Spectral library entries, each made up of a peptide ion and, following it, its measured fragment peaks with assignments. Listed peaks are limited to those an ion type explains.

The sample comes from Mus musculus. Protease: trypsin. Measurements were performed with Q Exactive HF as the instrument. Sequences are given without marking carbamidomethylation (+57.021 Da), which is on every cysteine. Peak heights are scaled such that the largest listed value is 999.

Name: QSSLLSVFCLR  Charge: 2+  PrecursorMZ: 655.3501
101.071 ... 93 = a1 | 120.081 ... 227 = F immonium | 133.043 ... 19 = C(cam) immonium | 173.129 ... 173 = SL-CO internal | 175.119 ... 201 = y1 | 183.113 ... 25 = SL-H2O internal | 188.103 ... 31 = a2 | 198.087 ... 126 = b2-H2O | 199.072 ... 37 = b2-NH3 | 199.180 ... 25 = LL-CO internal
201.124 ... 102 = SL internal | 216.098 ... 101 = b2 | 227.176 ... 23 = LL internal | 246.127 ... 21 = CL-CO internal | 271.175 ... 21 = y2-NH3 | 274.121 ... 29 = CL internal | 285.119 ... 104 = b3-H2O | 288.202 ... 23 = y2 | 303.133 ... 23 = b3 | 308.105 ... 39 = FC internal
398.203 ... 42 = b4-H2O | 399.188 ... 45 = b4-NH3 | 431.206 ... 32 = y3-NH3 | 448.237 ... 38 = y3 | 511.296 ... 24 = b5-H2O | 578.277 ... 32 = y4-NH3 | 595.304 ... 233 = y4 | 694.373 ... 178 = y5 | 781.403 ... 999 = y6 | 894.487 ... 545 = y7
1007.575 ... 47 = y8 | 1094.619 ... 214 = y9
Confidence: 0.99

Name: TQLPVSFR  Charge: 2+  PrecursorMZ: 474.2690
101.071 ... 41 = Q immonium | 112.088 ... 20 = R-NH3 immonium | 120.081 ... 178 = F immonium | 158.093 ... 67 = y1-NH3 | 169.134 ... 98 = PV-CO internal | 175.119 ... 215 = y1 | 197.129 ... 84 = PV internal | 202.120 ... 24 = a2 | 207.113 ... 51 = SF-CO internal | 211.145 ... 30 = LP internal
212.103 ... 44 = b2-H2O | 213.086 ... 15 = b2-NH3 | 230.114 ... 565 = b2 | 235.107 ... 38 = SF internal | 266.151 ... 13 = PVS-H2O internal | 284.161 ... 65 = PVS internal | 305.162 ... 25 = y2-NH3 | 322.189 ... 35 = y2 | 343.196 ... 21 = b3 | 392.194 ... 57 = y3-NH3
409.221 ... 77 = y3 | 508.288 ... 60 = y4 | 587.332 ... 16 = y5-H2O | 588.317 ... 98 = y5-NH3 | 605.340 ... 999 = y5 | 700.413 ... 14 = y6-H2O | 701.403 ... 17 = y6-NH3 | 718.425 ... 389 = y6 | 829.458 ... 20 = y7-NH3
Confidence: 0.99

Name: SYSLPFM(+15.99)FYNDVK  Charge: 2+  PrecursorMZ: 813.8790
120.081 ... 478 = F immonium | 129.103 ... 281 = y1-H2O | 130.086 ... 171 = y1-NH3 | 136.076 ... 569 = Y immonium | 147.113 ... 248 = y1 | 173.129 ... 283 = SL-CO internal | 183.114 ... 69 = SL-H2O internal | 183.150 ... 155 = LP-CO internal | 201.123 ... 267 = SL internal | 211.144 ... 77 = LP internal
217.134 ... 179 = PF-CO internal | 223.108 ... 999 = a2 | 233.093 ... 64 = b2-H2O | 245.131 ... 72 = PF internal | 246.182 ... 203 = y2 | 251.102 ... 602 = b2 | 320.124 ... 926 = b3-H2O | 338.135 ... 385 = b3 | 392.163 ... 199 = PFM(+15.99) internal | 475.251 ... 78 = y4
638.308 ... 117 = y5 | 702.298 ... 69 = PFM(+15.99)FY internal | 785.383 ... 108 = y6 | 868.419 ... 223 = y7-CH4SO | 1112.540 ... 474 = y9-CH4SO
Confidence: 0.99

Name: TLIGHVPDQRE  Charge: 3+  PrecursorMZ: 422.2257
101.071 ... 177 = Q immonium | 102.056 ... 113 = E immonium | 110.072 ... 685 = H immonium | 130.050 ... 73 = y1-H2O | 148.060 ... 76 = y1 | 187.144 ... 963 = a2 | 195.088 ... 347 = GH internal | 209.141 ... 174 = HV-CO internal | 215.139 ... 120 = b2 | 237.135 ... 115 = HV internal
285.167 ... 157 = QR internal | 294.155 ... 106 = GHV internal | 308.172 ... 557 = IGH internal | 322.652 ... 40 = y5 2+ | 407.241 ... 69 = IGHV internal | 415.194 ... 68 = y3-NH3 | 432.222 ... 988 = y3 | 627.275 ... 63 = y5-NH3 | 644.300 ... 999 = y5 | 743.369 ... 251 = y6
Confidence: 0.98